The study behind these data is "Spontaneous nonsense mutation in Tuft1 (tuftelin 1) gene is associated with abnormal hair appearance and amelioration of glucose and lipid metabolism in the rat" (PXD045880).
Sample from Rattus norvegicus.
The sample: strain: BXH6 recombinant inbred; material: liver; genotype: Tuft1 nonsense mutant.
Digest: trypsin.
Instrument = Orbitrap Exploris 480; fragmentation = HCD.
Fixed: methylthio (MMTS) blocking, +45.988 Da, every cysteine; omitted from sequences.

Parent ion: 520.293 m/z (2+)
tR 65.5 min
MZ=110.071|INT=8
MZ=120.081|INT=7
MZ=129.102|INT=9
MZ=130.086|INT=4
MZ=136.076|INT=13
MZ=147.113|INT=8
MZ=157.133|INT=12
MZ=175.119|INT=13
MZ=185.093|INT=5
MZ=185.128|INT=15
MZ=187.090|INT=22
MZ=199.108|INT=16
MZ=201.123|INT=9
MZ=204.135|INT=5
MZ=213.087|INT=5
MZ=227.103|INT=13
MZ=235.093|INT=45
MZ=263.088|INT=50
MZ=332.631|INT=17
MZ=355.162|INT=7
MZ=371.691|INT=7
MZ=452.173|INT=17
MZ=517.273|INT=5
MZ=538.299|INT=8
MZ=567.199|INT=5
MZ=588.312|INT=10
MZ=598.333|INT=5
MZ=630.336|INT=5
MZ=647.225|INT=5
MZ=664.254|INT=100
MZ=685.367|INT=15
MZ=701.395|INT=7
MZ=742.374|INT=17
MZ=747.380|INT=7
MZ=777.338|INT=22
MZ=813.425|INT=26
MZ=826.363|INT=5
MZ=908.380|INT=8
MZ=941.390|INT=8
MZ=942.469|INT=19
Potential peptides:
1) ALLPHVLCK (0.90)
PTMs: only the fixed ones | Formula: C47H82N12O10S2 | Explained intensity: 14% | Bonds covered: 3 of 8 | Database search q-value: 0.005 | Order not fixed by the main ion series: A1-L2, P4-C8
Peak identities: imm H 110.071, y1-H2O 129.102, y1-NH3 130.086, y1 147.113, a2 157.133, b2 185.128, y6 2+ 371.691, y6 742.374